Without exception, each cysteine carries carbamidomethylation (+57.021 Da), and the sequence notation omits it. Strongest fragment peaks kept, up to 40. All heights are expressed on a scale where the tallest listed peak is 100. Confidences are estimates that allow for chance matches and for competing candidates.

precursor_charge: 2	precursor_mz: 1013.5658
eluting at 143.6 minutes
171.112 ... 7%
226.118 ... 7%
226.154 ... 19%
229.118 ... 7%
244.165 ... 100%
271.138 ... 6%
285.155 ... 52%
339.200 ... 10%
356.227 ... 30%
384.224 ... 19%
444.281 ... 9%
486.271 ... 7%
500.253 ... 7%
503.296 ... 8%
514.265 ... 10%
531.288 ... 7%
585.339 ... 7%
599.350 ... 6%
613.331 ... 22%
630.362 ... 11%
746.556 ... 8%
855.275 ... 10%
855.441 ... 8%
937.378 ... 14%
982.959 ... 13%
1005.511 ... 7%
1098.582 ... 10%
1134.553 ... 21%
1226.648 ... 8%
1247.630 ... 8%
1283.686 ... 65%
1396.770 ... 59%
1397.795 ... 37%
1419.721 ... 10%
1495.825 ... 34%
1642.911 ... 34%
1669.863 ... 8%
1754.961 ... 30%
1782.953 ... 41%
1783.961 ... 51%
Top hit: LGNVFVIGQGNRPMVSLPK
ID confidence: secure, 99%
Other contenders: nothing close
PTMs: none | Formula: C91H152N26O24S | Backbone bonds with an ion: 10 of 18 | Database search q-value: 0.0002
Peak labels:
  171.112 b2
  226.154 y2-H2O
  244.165 y2
  271.138 GNV internal
  285.155 b3
  356.227 a4
  384.224 b4
  444.281 y4
  503.296 a5
  514.265 b5-NH3
  531.288 b5
  613.331 b6-NH3
  630.362 b6
  1226.648 y11
  1283.686 y12
  1396.770 y13
  1495.825 y14
  1642.911 y15
  1669.863 b16
  1754.961 a17
  1782.953 b17
  1783.961 b17 13C

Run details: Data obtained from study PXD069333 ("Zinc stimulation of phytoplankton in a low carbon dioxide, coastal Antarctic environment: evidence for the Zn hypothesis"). Enzymatic digestion was performed using trypsin. Analysis was carried out on Orbitrap Fusion.